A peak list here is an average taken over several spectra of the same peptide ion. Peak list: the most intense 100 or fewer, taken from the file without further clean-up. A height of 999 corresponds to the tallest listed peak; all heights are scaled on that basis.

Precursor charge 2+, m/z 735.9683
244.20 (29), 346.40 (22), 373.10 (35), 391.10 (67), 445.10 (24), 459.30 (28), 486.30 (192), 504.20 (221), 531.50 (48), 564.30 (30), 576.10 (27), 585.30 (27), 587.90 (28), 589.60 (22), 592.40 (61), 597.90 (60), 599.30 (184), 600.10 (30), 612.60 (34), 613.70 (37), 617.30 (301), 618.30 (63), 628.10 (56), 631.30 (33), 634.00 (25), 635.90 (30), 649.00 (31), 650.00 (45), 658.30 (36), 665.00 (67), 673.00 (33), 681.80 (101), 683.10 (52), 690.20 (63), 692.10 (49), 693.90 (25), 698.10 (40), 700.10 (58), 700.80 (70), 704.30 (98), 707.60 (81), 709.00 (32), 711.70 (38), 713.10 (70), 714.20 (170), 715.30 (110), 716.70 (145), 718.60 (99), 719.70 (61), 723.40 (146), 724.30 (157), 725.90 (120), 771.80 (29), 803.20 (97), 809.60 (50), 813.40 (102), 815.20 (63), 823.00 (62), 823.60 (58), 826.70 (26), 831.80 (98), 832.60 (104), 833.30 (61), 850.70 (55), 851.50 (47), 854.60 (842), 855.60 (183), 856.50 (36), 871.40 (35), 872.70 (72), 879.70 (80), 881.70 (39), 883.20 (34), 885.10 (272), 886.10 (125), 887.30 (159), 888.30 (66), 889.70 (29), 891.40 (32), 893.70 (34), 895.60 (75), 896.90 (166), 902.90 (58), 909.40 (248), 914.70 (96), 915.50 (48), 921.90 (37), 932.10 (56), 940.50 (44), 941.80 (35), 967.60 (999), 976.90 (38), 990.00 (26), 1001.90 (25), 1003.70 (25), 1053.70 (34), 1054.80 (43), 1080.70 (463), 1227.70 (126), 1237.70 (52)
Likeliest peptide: TAAFIIPLIIAISK
Estimated confidence: 99%
Formula: C72H123N15O17
Monoisotopic mass: 1469.9221 Da
Protein match: Pre-mRNA-splicing ATP-dependent RNA helicase prp28 (prp28, Q9Y7T7)
Organism: Schizosaccharomyces pombe
Labelled peaks: 967.60 = y9+, 854.60 = y8+, 1080.70 = y10+, 617.30 = b6+, 504.20 = b5+, 486.30 = b5-H2O+, 599.30 = b6-H2O+, 855.60 = y8+ 13C, 1227.70 = y11+, 391.10 = b4+, 618.30 = b6+ 13C, 1237.70 = b12+, 940.50 = b9+, 373.10 = b4-H2O+, 1053.70 = b10+, 244.20 = b3+

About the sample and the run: Sample: Schizosaccharomyces pombe. Fragmentation was done with CID. Fragment m/z values are accurate only to about 0.5.